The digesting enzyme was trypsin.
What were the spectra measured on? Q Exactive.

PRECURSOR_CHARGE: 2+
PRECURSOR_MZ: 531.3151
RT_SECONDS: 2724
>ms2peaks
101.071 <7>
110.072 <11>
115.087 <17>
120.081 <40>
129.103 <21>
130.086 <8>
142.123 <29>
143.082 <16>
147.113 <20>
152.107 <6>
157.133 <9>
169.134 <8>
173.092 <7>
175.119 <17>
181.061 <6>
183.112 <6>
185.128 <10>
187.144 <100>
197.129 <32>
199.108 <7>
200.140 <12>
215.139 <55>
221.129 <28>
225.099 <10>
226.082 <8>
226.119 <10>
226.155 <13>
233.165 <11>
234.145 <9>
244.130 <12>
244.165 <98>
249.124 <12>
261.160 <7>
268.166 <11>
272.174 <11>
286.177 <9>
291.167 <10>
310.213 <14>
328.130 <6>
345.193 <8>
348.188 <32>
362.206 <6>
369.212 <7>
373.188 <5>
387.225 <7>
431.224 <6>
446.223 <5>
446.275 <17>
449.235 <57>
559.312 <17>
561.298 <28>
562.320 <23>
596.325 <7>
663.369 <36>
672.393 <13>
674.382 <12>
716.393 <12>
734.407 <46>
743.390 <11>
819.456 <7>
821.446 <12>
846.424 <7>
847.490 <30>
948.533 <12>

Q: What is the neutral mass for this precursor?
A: 1060.616 Da = 2 × (m/z − 1.00728).

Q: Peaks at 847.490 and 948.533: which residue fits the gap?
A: Gap: 101.043 | Match: threonine (T) | Residue mass: 101.048

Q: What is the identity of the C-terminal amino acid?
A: Lysine, written K.

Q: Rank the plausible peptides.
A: ITLATITGGSK
Confidence: very high, 99%

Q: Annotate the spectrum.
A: 147.11 -> y1 +K | 234.15 -> y2 +S | 291.17 -> y3 +G | 348.19 -> y4 +G | 449.24 -> y5 +T | 562.32 -> y6 +I | 663.37 -> y7 +T | 734.41 -> y8 +A | 847.49 -> y9 +L | 948.53 -> y10 +T | 215.14 -> b2 +IT | 129.10 -> y1-H2O | 130.09 -> y1-NH3 | 431.22 -> y5-H2O | 716.39 -> y8-H2O | 197.13 -> b2-H2O | 310.21 -> b3-H2O | 187.14 -> a2 | 157.13 -> internal LA-CO | 173.09 -> internal AT | 185.13 -> internal LA | 268.17 -> internal TLA-H2O | 286.18 -> internal TLA | 387.23 -> internal TLAT
Apparently also in the isolation window: AATFILSDPK/2 at m/z 531.80, with 143.08 -> b2 | 244.13 -> b3 | 244.17 -> y2 | 446.22 -> y4 | 559.31 -> y5 | 672.39 -> y6